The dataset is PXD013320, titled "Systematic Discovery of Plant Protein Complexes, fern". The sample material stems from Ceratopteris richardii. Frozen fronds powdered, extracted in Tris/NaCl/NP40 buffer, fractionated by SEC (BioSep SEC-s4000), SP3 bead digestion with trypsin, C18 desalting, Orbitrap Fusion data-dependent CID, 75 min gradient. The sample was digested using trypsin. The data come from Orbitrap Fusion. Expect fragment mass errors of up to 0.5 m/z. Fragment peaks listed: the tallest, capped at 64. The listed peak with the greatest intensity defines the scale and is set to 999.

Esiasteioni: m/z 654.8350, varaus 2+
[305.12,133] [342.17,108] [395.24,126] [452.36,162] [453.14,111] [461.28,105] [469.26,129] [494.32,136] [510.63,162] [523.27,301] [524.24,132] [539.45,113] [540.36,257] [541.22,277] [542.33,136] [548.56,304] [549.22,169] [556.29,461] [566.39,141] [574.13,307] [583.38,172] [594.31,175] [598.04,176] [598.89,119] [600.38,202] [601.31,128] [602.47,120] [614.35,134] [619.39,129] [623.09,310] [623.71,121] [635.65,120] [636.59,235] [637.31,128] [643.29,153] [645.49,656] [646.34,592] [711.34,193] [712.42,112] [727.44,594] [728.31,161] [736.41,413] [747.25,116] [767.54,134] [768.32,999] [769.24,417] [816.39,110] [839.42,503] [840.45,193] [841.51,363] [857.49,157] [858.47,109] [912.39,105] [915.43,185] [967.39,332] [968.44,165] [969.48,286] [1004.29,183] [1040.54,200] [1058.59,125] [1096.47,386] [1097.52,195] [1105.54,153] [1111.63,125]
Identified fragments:
m/z 305.12: y3 +TGK
m/z 523.27: y5 +AF
m/z 711.34: y7 +GM
m/z 768.32: y8 +G
m/z 839.42: y9 +A
m/z 967.39: y10 +Q
m/z 1096.47: y11 +E
m/z 342.17: b3 +LVE
m/z 541.22: b5 +QA
m/z 857.49: b9
m/z 1105.54: b11 +FT
m/z 452.36: y4 or b4-H2O
m/z 637.31: b7-H2O or y6-NH3
m/z 645.49: prec-H2O²⁺
m/z 712.42: y7 13C
m/z 769.24: y8 13C
m/z 840.45: y9 13C
m/z 858.47: b9 13C
m/z 968.44: y10 13C
m/z 1097.52: y11 13C
First choice: LVEQAGGMAFTGK
Est. probability: 99%
Chemical formula: C57H93N15O18S; Theoretical neutral mass: 1307.6544 Da; Precursor mass error: +0.8 ppm; Explained intensity: 39%; Cleavages seen: 9 of 12; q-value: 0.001; Precursor neutral mass: 1307.655 Da